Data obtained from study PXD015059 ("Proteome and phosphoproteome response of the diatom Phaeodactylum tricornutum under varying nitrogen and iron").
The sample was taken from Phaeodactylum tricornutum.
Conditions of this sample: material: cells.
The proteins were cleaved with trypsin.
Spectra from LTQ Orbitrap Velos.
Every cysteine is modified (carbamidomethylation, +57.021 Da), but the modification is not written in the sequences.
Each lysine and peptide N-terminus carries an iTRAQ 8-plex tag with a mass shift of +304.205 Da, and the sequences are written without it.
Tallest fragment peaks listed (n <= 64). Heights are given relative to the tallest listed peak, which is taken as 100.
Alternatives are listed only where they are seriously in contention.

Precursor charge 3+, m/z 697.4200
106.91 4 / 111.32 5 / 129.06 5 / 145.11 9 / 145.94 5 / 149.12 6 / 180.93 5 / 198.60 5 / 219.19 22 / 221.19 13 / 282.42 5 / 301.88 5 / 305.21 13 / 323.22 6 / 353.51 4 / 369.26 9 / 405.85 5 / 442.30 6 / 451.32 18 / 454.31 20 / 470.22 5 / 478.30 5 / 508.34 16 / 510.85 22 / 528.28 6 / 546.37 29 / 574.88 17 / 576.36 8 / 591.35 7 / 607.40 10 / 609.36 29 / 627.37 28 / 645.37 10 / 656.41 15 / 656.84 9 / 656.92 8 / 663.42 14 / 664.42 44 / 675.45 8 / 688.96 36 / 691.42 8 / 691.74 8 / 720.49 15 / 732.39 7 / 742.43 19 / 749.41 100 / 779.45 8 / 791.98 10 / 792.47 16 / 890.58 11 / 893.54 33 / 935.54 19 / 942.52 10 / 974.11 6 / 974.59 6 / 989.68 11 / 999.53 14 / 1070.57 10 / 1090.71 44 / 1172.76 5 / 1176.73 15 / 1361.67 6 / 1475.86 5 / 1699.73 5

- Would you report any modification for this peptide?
  No reportable modification.

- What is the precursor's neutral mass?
  A neutral mass of 2089.238 Da follows from (m/z − 1.00728) × 3.

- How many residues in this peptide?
  12 amino acid residues.

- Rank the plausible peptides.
  KAVIAGYGDVGK
Certainty: good

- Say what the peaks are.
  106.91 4 ? / 111.32 5 ? / 129.06 5 ? / 145.11 9 ? / 145.94 5 ? / 149.12 6 ? / 180.93 5 ? / 198.60 5 ? / 219.19 22 ? / 221.19 13 ? / 282.42 5 ? / 301.88 5 ? / 305.21 13 whole tag / 323.22 6 ? / 353.51 4 ? / 369.26 9 b1 2+ / 405.85 5 ? / 442.30 6 ? / 451.32 18 y1 / 454.31 20 b3 2+ / 470.22 5 ? / 478.30 5 ? / 508.34 16 y2 / 510.85 22 b4 2+ / 528.28 6 ? / 546.37 29 b5 2+ / 574.88 17 b6 2+ / 576.36 8 ? / 591.35 7 ? / 607.40 10 y3 / 609.36 29 ? / 627.37 28 ? / 645.37 10 ? / 656.41 15 b7 2+ / 656.84 9 ? / 656.92 8 ? / 663.42 14 ? / 664.42 44 ? / 675.45 8 ? / 688.96 36 ? / 691.42 8 precursor-H2O 3+ / 691.74 8 precursor-NH3 3+ / 720.49 15 ? / 732.39 7 ? / 742.43 19 b9 2+ / 749.41 100 ? / 779.45 8 y5 / 791.98 10 b10 2+ / 792.47 16 b10 2+ iso1 / 890.58 11 b3-NH3 / 893.54 33 ? / 935.54 19 ? / 942.52 10 y6 / 974.11 6 ? / 974.59 6 ? / 989.68 11 ? / 999.53 14 y7 / 1070.57 10 y8 / 1090.71 44 ? / 1172.76 5 ? / 1176.73 15 ? / 1361.67 6 ? / 1475.86 5 ? / 1699.73 5 ?

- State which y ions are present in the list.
  y1, y2, y3, y5, y6, y7 and y8.